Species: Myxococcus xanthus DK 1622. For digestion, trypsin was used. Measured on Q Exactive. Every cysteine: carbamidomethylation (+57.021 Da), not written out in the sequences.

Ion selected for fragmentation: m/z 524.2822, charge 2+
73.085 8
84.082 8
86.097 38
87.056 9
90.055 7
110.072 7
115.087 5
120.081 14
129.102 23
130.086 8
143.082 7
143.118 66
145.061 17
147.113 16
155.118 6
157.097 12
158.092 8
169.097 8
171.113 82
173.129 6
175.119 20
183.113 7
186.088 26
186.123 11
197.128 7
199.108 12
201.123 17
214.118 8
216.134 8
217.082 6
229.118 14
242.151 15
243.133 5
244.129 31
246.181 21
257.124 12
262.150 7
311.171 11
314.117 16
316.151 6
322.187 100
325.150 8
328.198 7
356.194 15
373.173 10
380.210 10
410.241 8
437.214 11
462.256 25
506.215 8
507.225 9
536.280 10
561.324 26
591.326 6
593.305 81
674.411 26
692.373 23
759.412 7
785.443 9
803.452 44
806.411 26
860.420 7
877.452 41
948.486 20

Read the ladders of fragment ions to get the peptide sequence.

Neutral mass 1046.550 Da (precursor m/z 524.2822, 2+).

y fragments, read from the C-terminus, starting with one water and one proton (19.018):
y1 175.119: +156.101 = R
y2 322.187: +147.068 = F
y3 437.214: +115.027 = D
y4 536.280: +99.066 = V
y5 593.305: +57.025 = G
y6 692.373: +99.068 = V
y7 806.411: +114.038 = N
y8 877.452: +71.041 = A
y9 948.486: +71.034 = A
From the last y ion up to MH+: 99.07 = V

Stepping through the b ions from the N-terminus, beginning from a proton (1.007):
b2 171.113: +170.106 = a gap that could be A + V, or G + L/I
b3 242.151: +71.038 = A
b4 356.194: +114.043 = N

The spectrum matches VAANVGVDFR, whose calculated mass is 1046.551 Da.

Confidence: high, 99%
Annotation:
- 87.056: N immonium
- 115.087: int. AA-CO
- 120.081: F immonium
- 129.102: int. VG-CO
- 143.082: int. AA
- 143.118: a2
- 157.097: int. VG
- 158.092: y1-NH3
- 171.113: b2
- 175.119: y1
- 186.088: int. AN
- 186.123: int. NV-CO
- 214.118: int. NV
- 242.151: b3
- 257.124: int. AAN
- 322.187: y2
- 328.198: a4
- 356.194: b4
- 437.214: y3
- 536.280: y4
- 593.305: y5
- 692.373: y6
- 806.411: y7
- 860.420: y8-NH3
- 877.452: y8
- 948.486: y9